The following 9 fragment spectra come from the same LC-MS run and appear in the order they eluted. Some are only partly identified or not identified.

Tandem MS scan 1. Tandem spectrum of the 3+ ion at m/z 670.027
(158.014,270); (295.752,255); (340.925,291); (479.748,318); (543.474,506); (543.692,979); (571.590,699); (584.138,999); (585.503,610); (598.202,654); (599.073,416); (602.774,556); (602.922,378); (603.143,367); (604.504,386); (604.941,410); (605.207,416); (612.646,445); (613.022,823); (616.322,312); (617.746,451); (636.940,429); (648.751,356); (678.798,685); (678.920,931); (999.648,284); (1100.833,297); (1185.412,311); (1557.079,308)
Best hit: no reliable match

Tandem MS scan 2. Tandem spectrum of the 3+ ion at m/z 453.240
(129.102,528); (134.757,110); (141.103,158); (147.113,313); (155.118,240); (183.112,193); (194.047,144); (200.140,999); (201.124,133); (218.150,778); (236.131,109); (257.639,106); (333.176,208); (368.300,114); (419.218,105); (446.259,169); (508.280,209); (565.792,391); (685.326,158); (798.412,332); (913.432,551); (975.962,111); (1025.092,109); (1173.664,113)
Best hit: NIDGRNELIDAK
Reliability: 98%
Not ruled out: n/a
Fragment assignments: 129.102 -> y1-18, 147.113 -> y1, 200.140 -> a2, 201.124 -> y2-17, 218.150 -> y2, 333.176 -> y3, 446.259 -> y4, 508.280 -> y9^2, 565.792 -> y10^2

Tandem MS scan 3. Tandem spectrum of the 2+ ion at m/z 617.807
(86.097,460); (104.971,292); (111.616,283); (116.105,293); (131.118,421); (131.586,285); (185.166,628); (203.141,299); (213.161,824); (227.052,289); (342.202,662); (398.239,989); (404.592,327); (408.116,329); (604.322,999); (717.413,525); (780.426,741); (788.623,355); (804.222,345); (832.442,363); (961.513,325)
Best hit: LSDSDLAWATR
Reliability: 80%
Not ruled out: none of these, probability 20%
Fragment assignments: 86.097 -> immonium L/I, 604.322 -> y5, 717.413 -> y6, 832.442 -> y7

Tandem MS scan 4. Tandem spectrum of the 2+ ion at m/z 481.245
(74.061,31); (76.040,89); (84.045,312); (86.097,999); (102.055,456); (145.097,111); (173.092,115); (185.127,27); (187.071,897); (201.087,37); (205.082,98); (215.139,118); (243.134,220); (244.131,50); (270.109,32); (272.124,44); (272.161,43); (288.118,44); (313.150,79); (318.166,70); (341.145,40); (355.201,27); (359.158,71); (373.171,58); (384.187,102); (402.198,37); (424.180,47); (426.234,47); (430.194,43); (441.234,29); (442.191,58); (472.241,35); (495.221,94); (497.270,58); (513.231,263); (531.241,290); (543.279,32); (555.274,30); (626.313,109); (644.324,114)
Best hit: unassigned

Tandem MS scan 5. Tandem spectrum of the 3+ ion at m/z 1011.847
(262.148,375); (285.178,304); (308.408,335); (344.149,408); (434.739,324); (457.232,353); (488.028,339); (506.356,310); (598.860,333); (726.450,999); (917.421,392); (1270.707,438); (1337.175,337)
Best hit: DIDLYNKPEDISVM[Oxidation]NPYGQVPILVER
Reliability: 60%
Not ruled out: none of these, probability 40%
Fragment assignments: 344.149 -> b3, 457.232 -> b4, 726.450 -> y6, 1270.707 -> y11, 1337.175 -> y23-17^2

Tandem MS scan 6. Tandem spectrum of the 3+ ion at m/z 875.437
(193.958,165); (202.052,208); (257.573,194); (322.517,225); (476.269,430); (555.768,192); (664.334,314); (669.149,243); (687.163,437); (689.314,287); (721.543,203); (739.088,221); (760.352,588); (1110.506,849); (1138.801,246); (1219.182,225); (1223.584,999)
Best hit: AM[Oxidation]LEDIAILTGGTVISEETGMSLEK
Reliability: 90%
Not ruled out: n/a
Protein: Chaperonin GroEL (groL, A0A2T5CXS4)
Fragment assignments: 476.269 -> y4, 664.334 -> y6, 689.314 -> b6, 760.352 -> b7, 1110.506 -> y10, 1223.584 -> y11

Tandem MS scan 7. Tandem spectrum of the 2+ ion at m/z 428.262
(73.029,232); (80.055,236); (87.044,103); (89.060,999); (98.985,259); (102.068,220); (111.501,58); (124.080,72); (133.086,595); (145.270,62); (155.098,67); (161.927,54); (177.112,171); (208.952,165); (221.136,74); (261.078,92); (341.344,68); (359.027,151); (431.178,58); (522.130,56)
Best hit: unassigned

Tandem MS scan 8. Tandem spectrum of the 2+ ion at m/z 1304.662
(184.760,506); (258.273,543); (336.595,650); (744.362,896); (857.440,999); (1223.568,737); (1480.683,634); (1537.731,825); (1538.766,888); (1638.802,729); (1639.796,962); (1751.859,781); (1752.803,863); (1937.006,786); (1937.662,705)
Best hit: AMLEDIAILTGGTVISEETGMSLEK
Reliability: 60%
Not ruled out: none of these, probability 40%
Fragment assignments: 744.362 -> b7, 857.440 -> b8, 1223.568 -> y11, 1480.683 -> y14, 1537.731 -> y15, 1638.802 -> y16, 1639.796 -> y16 isotope, 1751.859 -> y17

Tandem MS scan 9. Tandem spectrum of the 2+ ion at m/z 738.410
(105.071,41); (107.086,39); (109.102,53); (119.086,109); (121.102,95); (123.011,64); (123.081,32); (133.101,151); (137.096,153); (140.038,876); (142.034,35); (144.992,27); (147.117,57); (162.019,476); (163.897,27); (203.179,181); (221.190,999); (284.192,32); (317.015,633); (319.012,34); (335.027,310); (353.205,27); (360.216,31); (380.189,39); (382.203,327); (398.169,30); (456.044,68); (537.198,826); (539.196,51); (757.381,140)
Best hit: not identified

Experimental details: Species listed for the study: Pseudomonas aeruginosa and Achromobacter xylosoxidans. The study examines how interaction with Achromobacter xylosoxidans reduces the virulence of Pseudomonas aeruginosa, using label-free proteomics. Protease used: trypsin. These spectra were measured on Q Exactive HF.